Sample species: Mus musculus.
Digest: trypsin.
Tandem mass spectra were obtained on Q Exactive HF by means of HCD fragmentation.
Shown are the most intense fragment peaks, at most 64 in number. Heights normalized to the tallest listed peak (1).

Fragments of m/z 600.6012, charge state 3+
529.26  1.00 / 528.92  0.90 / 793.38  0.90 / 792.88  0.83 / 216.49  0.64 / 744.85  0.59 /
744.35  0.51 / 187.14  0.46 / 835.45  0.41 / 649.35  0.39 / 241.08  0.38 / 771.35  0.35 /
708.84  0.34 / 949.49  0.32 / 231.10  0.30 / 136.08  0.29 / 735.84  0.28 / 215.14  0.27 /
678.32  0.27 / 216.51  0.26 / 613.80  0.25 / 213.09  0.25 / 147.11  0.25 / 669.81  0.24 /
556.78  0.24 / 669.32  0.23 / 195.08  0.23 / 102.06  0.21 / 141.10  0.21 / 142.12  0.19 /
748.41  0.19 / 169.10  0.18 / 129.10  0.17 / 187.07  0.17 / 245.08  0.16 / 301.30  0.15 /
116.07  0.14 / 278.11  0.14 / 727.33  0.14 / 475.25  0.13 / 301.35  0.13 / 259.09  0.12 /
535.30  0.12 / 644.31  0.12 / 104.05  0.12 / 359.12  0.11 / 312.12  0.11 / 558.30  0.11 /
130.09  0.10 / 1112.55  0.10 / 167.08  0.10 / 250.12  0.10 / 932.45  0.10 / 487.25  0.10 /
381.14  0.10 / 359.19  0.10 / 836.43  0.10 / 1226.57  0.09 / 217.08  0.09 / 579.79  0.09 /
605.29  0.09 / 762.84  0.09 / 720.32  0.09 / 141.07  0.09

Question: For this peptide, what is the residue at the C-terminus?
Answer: K (lysine).

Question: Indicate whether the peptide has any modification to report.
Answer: None to report.

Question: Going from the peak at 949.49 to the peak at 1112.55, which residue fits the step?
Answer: The gap amounts to 163.06; the matching residue is tyrosine (Y) at residue mass 163.06.

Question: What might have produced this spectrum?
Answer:
  EEADENYNSVNTRMK	high

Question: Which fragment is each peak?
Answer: 102.06 (a1), 104.05 (imm M), 129.10 (y1-H2O), 130.09 (y1-NH3), 136.08 (imm Y), 147.11 (y1), 231.10 (a2), 241.08 (b2-H2O), 259.09 (b2), 312.12 (b3-H2O), 359.12 (int DEN), 475.25 (y8 2+), 535.30 (y4), 556.78 (y9 2+), 605.29 (y10-NH3 2+), 613.80 (y10 2+), 649.35 (y5), 669.32 (y11-H2O 2+), 669.81 (y11-NH3 2+), 678.32 (y11 2+), 727.33 (y12-NH3 2+), 735.84 (y12 2+), 748.41 (y6), 762.84 (y13-NH3 2+), 771.35 (y13 2+), 835.45 (y7), 932.45 (y8-NH3), 949.49 (y8), 1112.55 (y9)

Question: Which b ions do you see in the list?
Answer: b2.

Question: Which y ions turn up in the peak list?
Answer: y1, y4, y5, y6, y7, y8, y9, y10, y11, y12 and y13.

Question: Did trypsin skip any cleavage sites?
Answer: 1 left uncut: after R13.